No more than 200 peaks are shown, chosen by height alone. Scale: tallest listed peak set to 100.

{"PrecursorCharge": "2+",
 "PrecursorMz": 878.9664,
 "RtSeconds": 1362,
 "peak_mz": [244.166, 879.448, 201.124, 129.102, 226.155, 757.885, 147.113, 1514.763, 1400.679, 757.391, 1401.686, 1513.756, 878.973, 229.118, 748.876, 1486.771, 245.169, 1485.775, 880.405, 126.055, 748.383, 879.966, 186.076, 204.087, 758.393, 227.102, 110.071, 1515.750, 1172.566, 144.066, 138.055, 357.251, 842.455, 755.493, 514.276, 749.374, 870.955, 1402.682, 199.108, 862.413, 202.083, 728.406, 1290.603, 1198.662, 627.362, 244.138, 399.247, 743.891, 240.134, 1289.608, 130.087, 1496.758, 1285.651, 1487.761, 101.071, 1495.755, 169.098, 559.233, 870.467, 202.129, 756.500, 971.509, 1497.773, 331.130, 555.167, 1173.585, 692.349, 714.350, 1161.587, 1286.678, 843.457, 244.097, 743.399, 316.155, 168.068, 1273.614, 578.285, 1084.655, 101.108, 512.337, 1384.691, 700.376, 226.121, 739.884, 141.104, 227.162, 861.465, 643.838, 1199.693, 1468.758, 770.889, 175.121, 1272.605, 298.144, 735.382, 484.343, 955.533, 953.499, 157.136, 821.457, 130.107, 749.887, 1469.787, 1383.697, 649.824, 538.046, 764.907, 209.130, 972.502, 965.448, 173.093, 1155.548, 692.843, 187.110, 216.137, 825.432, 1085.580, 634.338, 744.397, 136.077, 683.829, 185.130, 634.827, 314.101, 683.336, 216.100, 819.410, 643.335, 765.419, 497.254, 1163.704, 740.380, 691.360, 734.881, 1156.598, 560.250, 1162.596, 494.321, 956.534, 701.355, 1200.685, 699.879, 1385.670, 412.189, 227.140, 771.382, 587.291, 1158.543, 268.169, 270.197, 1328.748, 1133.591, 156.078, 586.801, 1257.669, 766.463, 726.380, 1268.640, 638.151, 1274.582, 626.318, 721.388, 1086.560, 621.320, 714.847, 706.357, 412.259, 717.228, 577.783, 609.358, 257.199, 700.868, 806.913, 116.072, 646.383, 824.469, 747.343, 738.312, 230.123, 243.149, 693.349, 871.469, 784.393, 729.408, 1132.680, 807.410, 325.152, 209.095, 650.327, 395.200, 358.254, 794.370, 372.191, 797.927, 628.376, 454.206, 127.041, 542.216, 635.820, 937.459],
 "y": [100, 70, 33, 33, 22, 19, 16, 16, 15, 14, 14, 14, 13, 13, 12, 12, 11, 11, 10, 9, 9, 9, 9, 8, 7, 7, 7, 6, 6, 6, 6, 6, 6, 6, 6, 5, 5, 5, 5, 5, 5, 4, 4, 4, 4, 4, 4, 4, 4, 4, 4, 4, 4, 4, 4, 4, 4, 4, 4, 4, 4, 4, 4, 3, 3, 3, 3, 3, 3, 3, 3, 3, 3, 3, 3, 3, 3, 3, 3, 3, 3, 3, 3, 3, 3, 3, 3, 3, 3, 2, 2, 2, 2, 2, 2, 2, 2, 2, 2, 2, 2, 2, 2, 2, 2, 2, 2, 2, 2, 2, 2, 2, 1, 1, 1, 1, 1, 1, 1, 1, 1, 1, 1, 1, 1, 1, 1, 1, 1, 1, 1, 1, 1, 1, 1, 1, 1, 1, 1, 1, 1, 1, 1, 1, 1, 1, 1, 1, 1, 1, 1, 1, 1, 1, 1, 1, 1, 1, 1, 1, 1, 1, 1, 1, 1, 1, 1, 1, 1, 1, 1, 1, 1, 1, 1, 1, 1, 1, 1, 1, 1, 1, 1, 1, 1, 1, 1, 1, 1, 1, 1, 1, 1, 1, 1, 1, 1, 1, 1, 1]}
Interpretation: DISNENTIDRNKIPK
Estimated confidence: 99%
Runners-up: none
Monoisotopic mass: 1755.9115 Da
Share of listed intensity explained: 50%
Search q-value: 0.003
Protein: Uncharacterized protein PF11_0213-like (LOC103509222, A0A3Q0IT24)
Species: Diaphorina citri
Measured neutral mass: 1755.918 Da
Ions assigned: 244.166 (y2), 201.124 (a2), 129.102 (y1-H2O), 226.155 (y2-H2O), 147.113 (y1), 1514.763 (b13 isotope), 1400.679 (b12), 757.391 (b13(2+)), 1401.686 (b12 isotope), 1513.756 (b13), 229.118 (b2), 748.876 (b13-NH3(2+)), 1486.771 (a13 isotope), 245.169 (y2 isotope), 1485.775 (a13), 748.383 (b13-H2O(2+)), 357.251 (y3), 755.493 (y6), 514.276 (internal DRNK), 749.374 (b13-NH3(2+) isotope), 1402.682 (b12 2nd isotope), 202.083 (internal SN), 399.247 (internal RNK), 130.087 (y1-NH3), 1496.758 (b13-NH3), 1495.755 (b13-H2O), 559.233 (b5), 870.467 (precursor-NH3(2+)), 202.129 (a2 isotope), 756.500 (y6 isotope), 1497.773 (b13-NH3 isotope), 316.155 (b3), 1273.614 (b11 isotope), 1084.655 (y9), 101.108 (imm K), 1272.605 (b11), 298.144 (b3-H2O), 821.457 (y14(2+)), 130.107 (y1-H2O isotope), 764.907 (y13(2+)), 216.100 (internal NT), 412.189 (b4-H2O), 227.140 (y2-NH3), 1158.543 (b10), 721.388 (y12(2+)), 230.123 (b2 isotope), 358.254 (y3 isotope), 542.216 (b5-NH3)

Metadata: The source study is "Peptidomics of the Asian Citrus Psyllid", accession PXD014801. The sample was prepared from Diaphorina citri. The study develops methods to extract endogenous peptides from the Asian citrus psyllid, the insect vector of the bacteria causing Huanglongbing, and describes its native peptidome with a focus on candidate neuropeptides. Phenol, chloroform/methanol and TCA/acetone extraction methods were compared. The workflow contained no protease digestion step. Instrument used: Orbitrap Fusion Lumos.